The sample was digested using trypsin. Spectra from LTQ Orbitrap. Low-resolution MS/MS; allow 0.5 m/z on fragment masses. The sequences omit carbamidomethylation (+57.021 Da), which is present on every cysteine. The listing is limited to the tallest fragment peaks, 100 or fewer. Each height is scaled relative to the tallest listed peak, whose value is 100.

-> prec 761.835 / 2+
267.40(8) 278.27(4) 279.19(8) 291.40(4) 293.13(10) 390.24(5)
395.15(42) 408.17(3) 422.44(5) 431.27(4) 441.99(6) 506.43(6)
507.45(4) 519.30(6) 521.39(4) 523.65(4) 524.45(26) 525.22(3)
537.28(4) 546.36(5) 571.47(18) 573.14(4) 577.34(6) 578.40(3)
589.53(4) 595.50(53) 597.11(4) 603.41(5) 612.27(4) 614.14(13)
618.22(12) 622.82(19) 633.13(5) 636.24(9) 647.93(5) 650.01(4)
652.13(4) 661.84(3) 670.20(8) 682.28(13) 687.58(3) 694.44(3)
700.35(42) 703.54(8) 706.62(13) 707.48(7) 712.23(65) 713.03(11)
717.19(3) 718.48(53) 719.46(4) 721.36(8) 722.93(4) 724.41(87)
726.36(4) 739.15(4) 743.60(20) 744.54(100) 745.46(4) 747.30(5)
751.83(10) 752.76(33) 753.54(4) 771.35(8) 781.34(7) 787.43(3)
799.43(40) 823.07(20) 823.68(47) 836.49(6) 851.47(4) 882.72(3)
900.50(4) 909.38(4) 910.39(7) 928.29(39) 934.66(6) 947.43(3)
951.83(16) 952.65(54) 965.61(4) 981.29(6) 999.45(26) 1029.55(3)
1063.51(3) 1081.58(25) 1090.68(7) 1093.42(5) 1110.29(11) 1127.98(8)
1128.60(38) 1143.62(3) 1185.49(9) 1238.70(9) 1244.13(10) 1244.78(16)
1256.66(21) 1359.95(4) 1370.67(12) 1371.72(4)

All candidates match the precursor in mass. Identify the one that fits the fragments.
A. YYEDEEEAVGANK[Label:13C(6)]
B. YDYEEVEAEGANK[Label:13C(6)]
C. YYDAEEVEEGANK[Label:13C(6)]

Option B: YDYEEVEAEGANK[Label:13C(6)].

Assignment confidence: confident
What each peak is: 267.40: y2; 279.19: b2; 395.15: y4; 506.43: y5-H2O; 524.45: y5; 571.47: b4; 577.34: y6-H2O; 595.50: y6; 614.14: y11-H2O++; 622.82: y11++; 682.28: b5-H2O; 700.35: b5; 706.62: y7-H2O; 724.41: y7; 752.76: precursor-H2O++; 771.35: a6; 781.34: b6-H2O; 799.43: b6; 823.68: y8; 900.50: a7; 910.39: b7-H2O; 928.29: b7; 934.66: y9-H2O; 952.65: y9; 999.45: b8; 1081.58: y10; 1128.60: b9; 1185.49: b10; 1238.70: b11-H2O; 1244.78: y11; 1256.66: b11; 1370.67: b12; 1371.72: b12 isotope